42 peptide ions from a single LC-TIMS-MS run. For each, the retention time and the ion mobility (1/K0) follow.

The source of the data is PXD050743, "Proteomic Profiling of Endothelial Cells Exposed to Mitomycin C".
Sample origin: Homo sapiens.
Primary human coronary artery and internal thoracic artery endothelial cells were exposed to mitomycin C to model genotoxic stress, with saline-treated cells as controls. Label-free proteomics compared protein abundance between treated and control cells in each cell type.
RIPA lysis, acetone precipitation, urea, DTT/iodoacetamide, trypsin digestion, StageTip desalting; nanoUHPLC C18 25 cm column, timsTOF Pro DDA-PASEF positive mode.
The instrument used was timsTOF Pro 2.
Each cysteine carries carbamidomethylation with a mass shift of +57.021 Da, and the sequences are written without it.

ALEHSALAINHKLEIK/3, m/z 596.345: 21.9 min, 1/K0 0.873
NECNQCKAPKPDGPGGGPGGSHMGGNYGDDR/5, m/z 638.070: 9.6 min, 1/K0 0.912
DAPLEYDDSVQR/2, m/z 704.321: 18.9 min, 1/K0 0.959
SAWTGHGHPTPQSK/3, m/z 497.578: 7.2 min, 1/K0 0.798
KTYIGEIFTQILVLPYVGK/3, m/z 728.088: 62.6 min, 1/K0 0.946
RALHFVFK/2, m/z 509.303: 19.6 min, 1/K0 0.811
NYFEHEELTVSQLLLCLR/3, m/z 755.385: 60.8 min, 1/K0 0.987
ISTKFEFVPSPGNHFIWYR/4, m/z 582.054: 49.7 min, 1/K0 0.885
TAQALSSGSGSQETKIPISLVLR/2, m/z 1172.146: 46.4 min, 1/K0 1.324
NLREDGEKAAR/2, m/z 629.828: 6.1 min, 1/K0 0.901
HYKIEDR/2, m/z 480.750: 6.4 min, 1/K0 0.818
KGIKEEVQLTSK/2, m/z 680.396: 11.5 min, 1/K0 0.956
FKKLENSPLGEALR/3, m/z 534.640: 23.5 min, 1/K0 0.804
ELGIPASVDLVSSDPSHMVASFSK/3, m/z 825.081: 54.8 min, 1/K0 0.953
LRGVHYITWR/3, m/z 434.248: 21.3 min, 1/K0 0.793
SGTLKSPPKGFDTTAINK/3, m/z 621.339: 17.5 min, 1/K0 0.877
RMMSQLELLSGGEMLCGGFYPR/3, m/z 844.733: 55.7 min, 1/K0 1.069
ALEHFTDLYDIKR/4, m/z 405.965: 30.9 min, 1/K0 0.737
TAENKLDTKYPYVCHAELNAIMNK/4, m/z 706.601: 31.8 min, 1/K0 0.940
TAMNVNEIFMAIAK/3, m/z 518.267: 59.2 min, 1/K0 0.779
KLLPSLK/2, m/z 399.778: 19.3 min, 1/K0 0.759
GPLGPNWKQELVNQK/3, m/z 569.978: 27.6 min, 1/K0 0.818
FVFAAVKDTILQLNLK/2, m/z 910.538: 58.4 min, 1/K0 1.162
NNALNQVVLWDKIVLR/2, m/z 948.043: 55.7 min, 1/K0 1.165
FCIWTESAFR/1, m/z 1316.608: 47.0 min, 1/K0 1.543
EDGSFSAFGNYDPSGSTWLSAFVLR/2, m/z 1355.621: 62.4 min, 1/K0 1.324
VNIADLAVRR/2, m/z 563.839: 25.6 min, 1/K0 0.892
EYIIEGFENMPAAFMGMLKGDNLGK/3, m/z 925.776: 62.5 min, 1/K0 1.097
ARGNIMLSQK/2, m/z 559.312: 10.5 min, 1/K0 0.884
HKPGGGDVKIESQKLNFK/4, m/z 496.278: 14.1 min, 1/K0 0.810
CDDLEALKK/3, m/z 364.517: 12.5 min, 1/K0 0.678
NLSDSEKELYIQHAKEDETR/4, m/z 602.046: 16.9 min, 1/K0 0.858
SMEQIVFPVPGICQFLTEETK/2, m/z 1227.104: 62.3 min, 1/K0 1.266
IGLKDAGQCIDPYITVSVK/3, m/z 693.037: 42.9 min, 1/K0 0.904
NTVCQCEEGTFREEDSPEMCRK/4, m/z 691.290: 14.9 min, 1/K0 0.897
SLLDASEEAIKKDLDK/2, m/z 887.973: 41.9 min, 1/K0 1.112
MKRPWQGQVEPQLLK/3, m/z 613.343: 26.6 min, 1/K0 0.880
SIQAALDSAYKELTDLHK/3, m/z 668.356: 53.9 min, 1/K0 0.905
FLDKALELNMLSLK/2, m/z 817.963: 53.6 min, 1/K0 1.085
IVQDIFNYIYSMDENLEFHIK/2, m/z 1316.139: 62.5 min, 1/K0 1.440
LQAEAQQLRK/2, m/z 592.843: 8.8 min, 1/K0 0.917
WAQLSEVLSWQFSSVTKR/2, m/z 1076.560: 57.5 min, 1/K0 1.280